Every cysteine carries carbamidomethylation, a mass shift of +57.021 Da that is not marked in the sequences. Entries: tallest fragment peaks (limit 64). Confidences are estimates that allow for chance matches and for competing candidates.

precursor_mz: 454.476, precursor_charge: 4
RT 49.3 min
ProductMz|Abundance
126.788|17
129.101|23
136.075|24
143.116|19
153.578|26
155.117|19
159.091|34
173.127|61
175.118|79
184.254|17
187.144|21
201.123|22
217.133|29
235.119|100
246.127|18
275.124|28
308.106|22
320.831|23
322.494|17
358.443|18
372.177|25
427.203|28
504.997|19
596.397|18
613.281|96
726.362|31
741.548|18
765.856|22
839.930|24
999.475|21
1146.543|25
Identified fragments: 175.118 [y1], 427.203 [y3], 613.281 [y4], 726.362 [y5], 999.475 [y7], 1146.543 [y8], 201.123 [b2], 173.127 [a2], 235.119 [internal PH], 275.124 [internal HH], 308.106 [internal FC], 372.177 [internal PHH], 159.091 [W immonium]
Proposed peptide: LSPHHPFCIIWHDR (confidence 0.99)
Modified residues: only the fixed ones
Calculated monoisotopic mass: 1813.8835 Da
Matched intensity: 61%
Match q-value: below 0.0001
From protein: DHHA1 domain-containing protein (NITMOv2_4288, A0A0K2GI92)
Species: Nitrospira moscoviensis
Measured neutral mass: 1813.875 Da
Stretches of unproven order: L1-S2, P3-P6, C8-I9, H12-D13

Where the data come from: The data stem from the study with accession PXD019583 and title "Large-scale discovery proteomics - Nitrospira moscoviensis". Species sampled: Nitrospira moscoviensis. Proteins were subjected to digestion with trypsin. Measured on Q Exactive.